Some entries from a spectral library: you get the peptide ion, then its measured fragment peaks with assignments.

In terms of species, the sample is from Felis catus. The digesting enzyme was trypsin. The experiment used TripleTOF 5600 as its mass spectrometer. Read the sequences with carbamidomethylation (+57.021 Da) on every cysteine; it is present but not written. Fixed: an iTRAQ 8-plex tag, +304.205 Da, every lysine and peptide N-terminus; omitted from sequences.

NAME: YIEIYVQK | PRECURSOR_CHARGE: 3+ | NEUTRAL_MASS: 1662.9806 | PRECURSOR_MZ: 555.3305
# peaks
102.056 | 3% <imm(E)>
129.104 | 4%
136.077 | 46% <imm(Y)>
139.088 | 5%
141.096 | 5%
143.105 | 12%
145.100 | 9%
145.110 | 6%
147.111 | 6%
149.117 | 5%
163.111 | 3%
169.097 | 3%
201.185 | 24%
203.185 | 11%
205.191 | 13%
219.195 | 18%
221.194 | 8%
223.109 | 3%
223.203 | 7%
235.146 | 3%
258.148 | 4%
298.164 | 3%
304.225 | 3%
305.213 | 21% <intact tag>
344.163 | 3%
397.212 | 4%
418.296 | 20%
429.162 | 4%
440.281 | 9% <a1>
451.319 | 50% <y1>
452.283 | 6%
468.274 | 52% <b1>
487.319 | 4%
505.334 | 3%
553.364 | 6% <a2>
561.365 | 4% <y2-H2O>
561.369 | 4%
562.346 | 26% <y2-NH3>
562.377 | 4%
579.349 | 3%
579.376 | 15% <y2>
580.360 | 17%
581.316 | 3%
581.346 | 9%
582.360 | 13%
586.381 | 4%
636.364 | 4%
678.439 | 9% <y3>
678.462 | 4%
682.392 | 3%
682.418 | 3% <a3>
683.406 | 4%
693.430 | 3%
701.411 | 3%
710.404 | 100% <b3>
823.452 | 4%
823.480 | 12% <b4>
823.512 | 4%
824.482 | 16% <y4-NH3>
824.508 | 12%
825.391 | 34%
944.445 | 3%
972.452 | 8%
986.546 | 7% <b5>
Confidence: 0.99

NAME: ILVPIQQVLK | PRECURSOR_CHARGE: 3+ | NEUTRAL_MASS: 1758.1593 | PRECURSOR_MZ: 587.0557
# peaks
129.063 | 5%
139.083 | 7%
141.098 | 8%
143.105 | 5%
145.105 | 7%
146.089 | 5%
183.149 | 16% <internal-PI-CO>
201.185 | 14%
203.184 | 8%
205.189 | 12%
211.106 | 5%
211.142 | 6% <internal-PI>
219.194 | 12%
221.196 | 5%
223.200 | 7%
228.172 | 7%
240.096 | 11%
304.233 | 7%
305.204 | 9%
305.219 | 8%
315.731 | 5%
339.205 | 13%
390.293 | 5% <a1>
390.311 | 11%
404.288 | 4%
417.290 | 7%
418.293 | 47% <b1>
418.318 | 11%
450.316 | 7%
451.312 | 51% <y1>
451.340 | 7%
467.260 | 9% <internal-PIQQ>
503.397 | 7%
530.379 | 9%
531.362 | 28%
531.384 | 52% <b2>
564.381 | 14%
564.407 | 41% <y2>
583.337 | 5%
602.437 | 7%
602.460 | 8% <a3>
629.456 | 4%
630.410 | 7%
630.445 | 100% <b3>
630.478 | 16%
663.454 | 7%
663.476 | 12% <y3>
703.390 | 2%
727.511 | 3% <b4>
773.513 | 3% <y4-H2O>
774.517 | 4% <y4-NH3>
776.500 | 2%
791.514 | 9% <y4>
805.385 | 2%
812.611 | 2%
814.481 | 2%
840.576 | 21% <b5>
886.526 | 2%
901.533 | 2%
902.567 | 7% <y5-NH3>
919.574 | 6% <y5>
968.653 | 6% <b6>
1051.677 | 2%
1129.689 | 3%
Confidence: 0.99